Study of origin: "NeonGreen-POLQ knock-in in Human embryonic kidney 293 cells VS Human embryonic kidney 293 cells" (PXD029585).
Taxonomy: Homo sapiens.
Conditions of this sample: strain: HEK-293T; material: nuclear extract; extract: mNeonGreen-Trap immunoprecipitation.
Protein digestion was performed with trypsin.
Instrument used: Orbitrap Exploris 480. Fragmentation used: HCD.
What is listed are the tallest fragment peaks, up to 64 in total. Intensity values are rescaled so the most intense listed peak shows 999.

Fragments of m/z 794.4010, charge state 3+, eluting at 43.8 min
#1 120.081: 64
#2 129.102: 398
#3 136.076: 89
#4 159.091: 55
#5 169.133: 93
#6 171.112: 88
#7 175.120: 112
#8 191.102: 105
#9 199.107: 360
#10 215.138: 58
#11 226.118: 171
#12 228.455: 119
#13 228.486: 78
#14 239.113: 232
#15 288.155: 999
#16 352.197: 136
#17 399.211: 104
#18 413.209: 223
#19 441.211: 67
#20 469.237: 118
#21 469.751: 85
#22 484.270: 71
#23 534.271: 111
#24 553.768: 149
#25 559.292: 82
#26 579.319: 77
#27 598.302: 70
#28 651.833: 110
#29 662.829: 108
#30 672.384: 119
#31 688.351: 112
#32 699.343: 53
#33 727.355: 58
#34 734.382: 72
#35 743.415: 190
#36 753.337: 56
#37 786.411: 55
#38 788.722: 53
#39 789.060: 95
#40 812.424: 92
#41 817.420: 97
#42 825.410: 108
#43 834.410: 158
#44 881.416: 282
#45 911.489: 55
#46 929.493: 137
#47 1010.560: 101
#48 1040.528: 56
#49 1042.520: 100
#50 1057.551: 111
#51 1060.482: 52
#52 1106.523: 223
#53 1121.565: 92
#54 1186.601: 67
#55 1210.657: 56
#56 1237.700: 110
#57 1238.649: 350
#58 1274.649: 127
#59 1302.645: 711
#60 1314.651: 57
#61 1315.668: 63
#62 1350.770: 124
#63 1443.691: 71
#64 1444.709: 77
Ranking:
- QRFQQHLEQEQWALQQQR (very high)
Modified residues: none; Theoretical neutral mass: 2380.1785 Da; Mass error: +1.1 ppm; Share of listed intensity explained: 24%; Organism: Homo sapiens; Neutral mass: 2380.181 Da
Fragment matches: imm. F at 120.081, imm. W at 159.091, y1 at 175.120, b6^2 at 413.209, b7^2 at 469.751, b8^2 at 534.271, y4 at 559.292, b9^2 at 598.302, b10^2 at 662.829, y5 at 672.384, b5 at 688.351, y6 at 743.415, p-NH3^3 at 788.722, p-NH3^3 iso1 at 789.060, b6 at 825.410, y7 at 929.493, y8-NH3 at 1040.528, y8 at 1057.551, y9 at 1186.601, y10 at 1314.651, y11 at 1443.691